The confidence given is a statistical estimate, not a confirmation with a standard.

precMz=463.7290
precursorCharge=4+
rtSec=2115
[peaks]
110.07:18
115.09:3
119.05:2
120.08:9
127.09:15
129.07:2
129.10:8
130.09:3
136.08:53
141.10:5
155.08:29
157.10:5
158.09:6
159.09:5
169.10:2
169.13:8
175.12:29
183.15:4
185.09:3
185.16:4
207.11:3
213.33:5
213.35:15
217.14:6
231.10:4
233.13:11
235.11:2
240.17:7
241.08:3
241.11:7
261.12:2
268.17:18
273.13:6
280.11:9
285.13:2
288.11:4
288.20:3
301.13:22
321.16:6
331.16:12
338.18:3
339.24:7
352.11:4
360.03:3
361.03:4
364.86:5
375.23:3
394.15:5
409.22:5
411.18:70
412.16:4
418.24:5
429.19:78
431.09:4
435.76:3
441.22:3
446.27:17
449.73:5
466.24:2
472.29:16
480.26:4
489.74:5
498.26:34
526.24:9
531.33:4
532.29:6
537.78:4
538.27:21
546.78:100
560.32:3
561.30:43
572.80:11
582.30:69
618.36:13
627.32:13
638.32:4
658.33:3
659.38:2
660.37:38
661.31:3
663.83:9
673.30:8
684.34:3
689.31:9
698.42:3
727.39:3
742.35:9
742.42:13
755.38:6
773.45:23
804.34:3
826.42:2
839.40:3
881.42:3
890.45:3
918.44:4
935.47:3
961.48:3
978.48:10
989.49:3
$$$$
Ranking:
1. HYQPYAPPRDFAAYR, 99%
Cleavages seen: 13 of 14
Observed mass: 1850.887 Da
Fragment ions:
- y1, 175.12
- y2, 338.18
- y3, 409.22
- y4, 480.26
- y5, 627.32
- y6, 742.35
- y7^2, 449.73
- y8^2, 498.26
- y9^2, 546.78
- y9^3, 364.86
- y10^2, 582.30
- y11^2, 663.83
- b2, 301.13
- b3, 429.19
- b4, 526.24
- b5, 689.31
- b14^2, 839.40
- y1-NH3, 158.09
- y2-NH3, 321.16
- y7-NH3, 881.42
- y7-NH3^2, 441.22
- y8-NH3, 978.48
- y8-NH3^2, 489.74
- y9-H2O^2, 537.78
- y9-NH3^2, 538.27
- b3-H2O, 411.18
- b3-NH3, 412.16
- a2, 273.13
- a5, 661.31
- internal-AP-CO, 141.10
- internal-AP, 169.10
- internal-YA-CO, 207.11
- internal-PY-CO, 233.13
- internal-YA, 235.11
- internal-PY, 261.12
- internal-PPRD, 466.24
- internal-PRDFAA, 658.33
- internal-PPRDFA, 684.34
- imm(H), 110.07
- imm(F), 120.08
- imm(Y), 136.08

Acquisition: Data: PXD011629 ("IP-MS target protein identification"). Sample details: material: SDS-PAGE gel band of immunoprecipitate; treatment: immunoprecipitation with monoclonal antibody; extract: antibody pull-down, in-gel digest. Protease for the digest: trypsin. These are HCD spectra.